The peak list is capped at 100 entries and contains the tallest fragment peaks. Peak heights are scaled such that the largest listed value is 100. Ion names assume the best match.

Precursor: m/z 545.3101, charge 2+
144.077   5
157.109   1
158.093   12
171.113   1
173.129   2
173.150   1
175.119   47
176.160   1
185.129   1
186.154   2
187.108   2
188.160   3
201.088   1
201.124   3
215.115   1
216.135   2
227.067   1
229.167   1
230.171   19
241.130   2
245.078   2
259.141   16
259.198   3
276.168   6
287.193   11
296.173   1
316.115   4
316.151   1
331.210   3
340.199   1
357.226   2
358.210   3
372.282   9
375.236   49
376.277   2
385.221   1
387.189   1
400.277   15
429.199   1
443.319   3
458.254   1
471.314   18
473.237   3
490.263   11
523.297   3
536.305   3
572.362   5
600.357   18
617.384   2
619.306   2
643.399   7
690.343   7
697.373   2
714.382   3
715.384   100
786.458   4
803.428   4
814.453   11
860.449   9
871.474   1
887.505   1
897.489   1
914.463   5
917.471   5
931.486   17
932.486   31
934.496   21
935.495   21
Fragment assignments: 175.119: y1 +R, 276.168: y2 +T, 375.236: y3 +V, 490.263: y4 +D, 619.306: y5 +E, 690.343: y6 +A, 803.428: y7 +L, 287.193: b1 +[+229.1629]-G, 400.277: b2 +L, 471.314: b3 +A, 600.357: b4 +E, 715.384: b5 +D, 814.453: b6 +V, 157.109: y1-H2O, 158.093: y1-NH3, 259.141: y2-NH3, 357.226: y3-H2O, 358.210: y3-NH3, 473.237: y4-NH3, 697.373: b5-H2O, 897.489: b7-H2O, 259.198: a1, 372.282: a2, 443.319: a3, 572.362: a4, 786.458: a6, 536.305: precursor-H2O²⁺, 173.129: VT-CO internal, 185.129: LA internal, 201.088: AE internal, 201.124: VT internal, 227.067: ED-H2O internal, 245.078: ED internal, 316.115: AED internal, 316.151: DVT internal, 429.199: LAED internal, 230.171: tag ion
Putative IDs: {"[+229.1629]-GLAEDVTR": "99%"}
Mods: a TMT 6/10/11-plex tag on the N-terminus | Chemical formula: C43[13C]4H81N12[15N]O16 | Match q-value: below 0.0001 | From protein: Paralemmin-1 (Palm, Q9Z0P4) | Taxon: Mus musculus | Neutral mass: 1088.606 Da | Stretches of unproven order: none

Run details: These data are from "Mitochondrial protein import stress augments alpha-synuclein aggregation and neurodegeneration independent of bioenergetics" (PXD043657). The sample originates from Mus musculus. Sample details: material: spinal cord, Triton X-100 insoluble fraction; extract: 0.5% Triton X-100 insoluble fraction. Proteins were subjected to digestion with trypsin. Note that the instrument was Orbitrap Fusion Lumos.